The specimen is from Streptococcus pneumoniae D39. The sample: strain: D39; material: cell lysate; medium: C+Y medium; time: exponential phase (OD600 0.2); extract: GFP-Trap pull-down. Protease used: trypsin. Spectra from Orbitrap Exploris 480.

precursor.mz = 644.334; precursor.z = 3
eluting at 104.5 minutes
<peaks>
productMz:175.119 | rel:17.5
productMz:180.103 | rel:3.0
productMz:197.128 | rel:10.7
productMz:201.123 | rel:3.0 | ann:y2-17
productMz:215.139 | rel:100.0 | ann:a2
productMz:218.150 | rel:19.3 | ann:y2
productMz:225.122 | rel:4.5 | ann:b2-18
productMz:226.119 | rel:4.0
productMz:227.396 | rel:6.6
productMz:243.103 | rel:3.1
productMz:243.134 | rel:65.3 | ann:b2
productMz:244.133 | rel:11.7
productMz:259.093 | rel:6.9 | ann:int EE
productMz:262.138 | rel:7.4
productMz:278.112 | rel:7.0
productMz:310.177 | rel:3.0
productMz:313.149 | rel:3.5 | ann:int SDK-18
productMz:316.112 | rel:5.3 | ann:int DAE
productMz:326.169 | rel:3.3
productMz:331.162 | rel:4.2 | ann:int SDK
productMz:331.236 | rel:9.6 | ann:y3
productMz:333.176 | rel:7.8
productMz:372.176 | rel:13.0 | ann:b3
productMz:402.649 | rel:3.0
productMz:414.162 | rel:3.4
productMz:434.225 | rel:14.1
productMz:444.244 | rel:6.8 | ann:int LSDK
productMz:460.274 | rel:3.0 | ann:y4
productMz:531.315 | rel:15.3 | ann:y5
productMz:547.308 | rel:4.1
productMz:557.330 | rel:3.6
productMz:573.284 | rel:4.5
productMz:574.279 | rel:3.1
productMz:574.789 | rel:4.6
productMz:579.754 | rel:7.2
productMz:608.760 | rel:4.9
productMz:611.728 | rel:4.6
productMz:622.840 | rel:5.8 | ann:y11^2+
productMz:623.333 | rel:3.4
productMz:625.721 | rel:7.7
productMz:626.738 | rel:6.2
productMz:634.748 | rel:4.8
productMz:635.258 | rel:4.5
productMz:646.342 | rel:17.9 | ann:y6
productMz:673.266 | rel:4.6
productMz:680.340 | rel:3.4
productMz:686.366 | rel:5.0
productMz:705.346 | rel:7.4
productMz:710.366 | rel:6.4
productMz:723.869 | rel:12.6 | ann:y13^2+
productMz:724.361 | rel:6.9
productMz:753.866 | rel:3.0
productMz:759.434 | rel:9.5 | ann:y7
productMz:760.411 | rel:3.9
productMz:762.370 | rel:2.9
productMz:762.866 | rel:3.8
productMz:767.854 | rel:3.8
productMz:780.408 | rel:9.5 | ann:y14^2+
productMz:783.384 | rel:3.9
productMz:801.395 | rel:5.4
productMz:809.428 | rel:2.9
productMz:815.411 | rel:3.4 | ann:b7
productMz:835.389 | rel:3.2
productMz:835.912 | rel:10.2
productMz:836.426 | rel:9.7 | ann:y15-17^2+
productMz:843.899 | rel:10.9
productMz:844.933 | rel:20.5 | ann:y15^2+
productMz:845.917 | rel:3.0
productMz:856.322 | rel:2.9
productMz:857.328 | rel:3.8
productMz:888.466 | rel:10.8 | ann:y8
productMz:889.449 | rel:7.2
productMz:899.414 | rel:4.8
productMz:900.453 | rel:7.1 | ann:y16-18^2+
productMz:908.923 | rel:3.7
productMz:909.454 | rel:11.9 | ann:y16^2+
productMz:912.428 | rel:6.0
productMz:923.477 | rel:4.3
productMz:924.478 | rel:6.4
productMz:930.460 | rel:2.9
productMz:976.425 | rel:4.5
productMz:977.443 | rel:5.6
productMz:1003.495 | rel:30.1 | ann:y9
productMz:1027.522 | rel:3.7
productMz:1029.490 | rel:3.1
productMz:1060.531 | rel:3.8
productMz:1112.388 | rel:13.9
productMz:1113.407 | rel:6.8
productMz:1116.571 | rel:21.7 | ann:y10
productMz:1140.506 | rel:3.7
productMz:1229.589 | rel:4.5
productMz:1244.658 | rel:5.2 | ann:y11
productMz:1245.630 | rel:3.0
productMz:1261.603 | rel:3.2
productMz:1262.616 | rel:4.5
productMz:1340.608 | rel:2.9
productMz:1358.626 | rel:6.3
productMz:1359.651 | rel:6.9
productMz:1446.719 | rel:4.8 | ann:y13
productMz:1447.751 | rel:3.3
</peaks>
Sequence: LEELSDKIDELDAEIAK [99%]
Chemical formula: C83H139N19O33 | Monoisotopic mass: 1929.9783 Da | Share of listed intensity explained: 54% | Bond coverage: 14 of 16 | Protein: Pneumococcal surface protein A (pspA, A0A0H2ZMX6) | Location: 257-273 | Precursor neutral mass: 1929.980 Da | Order not shown by the fragments: S5-D6, A16-K17